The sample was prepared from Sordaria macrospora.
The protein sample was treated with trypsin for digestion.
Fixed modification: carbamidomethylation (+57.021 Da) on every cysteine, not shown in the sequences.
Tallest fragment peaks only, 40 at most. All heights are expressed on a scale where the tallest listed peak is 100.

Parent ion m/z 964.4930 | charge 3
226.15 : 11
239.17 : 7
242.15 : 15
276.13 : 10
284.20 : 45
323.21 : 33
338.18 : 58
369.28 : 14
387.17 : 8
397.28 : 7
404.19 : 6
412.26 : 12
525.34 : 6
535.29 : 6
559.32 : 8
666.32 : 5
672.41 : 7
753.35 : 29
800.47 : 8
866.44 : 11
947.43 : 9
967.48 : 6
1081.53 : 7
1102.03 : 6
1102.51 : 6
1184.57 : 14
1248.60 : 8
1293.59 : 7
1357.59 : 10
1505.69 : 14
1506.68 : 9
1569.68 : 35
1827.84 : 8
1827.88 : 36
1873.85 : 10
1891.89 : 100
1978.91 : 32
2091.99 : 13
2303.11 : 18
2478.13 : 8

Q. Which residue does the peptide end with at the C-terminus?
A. Arginine, R.

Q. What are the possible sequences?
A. IGLIQFQLSPPKPDM(+15.99)ENTISVNDYR (secure)

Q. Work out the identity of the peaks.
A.
226.15	int. PK
242.15	int. IQ
276.13	int. QF
284.20	b3
323.21	int. PPK
338.18	y2
369.28	a4
397.28	b4
404.19	int. QFQ
412.26	int. GLIQ
525.34	b5
535.29	int. PPKPD
666.32	y5
672.41	b6
753.35	y6
800.47	b7
866.44	y7
967.48	y8
1081.53	y9
1102.03	y19-NH3++
1357.59	y11
1505.69	y13-CH4SO
1569.68	y13
1827.88	y16-CH4SO
1873.85	y16-H2O
1891.89	y16
1978.91	y17
2091.99	y18
2478.13	y21-NH3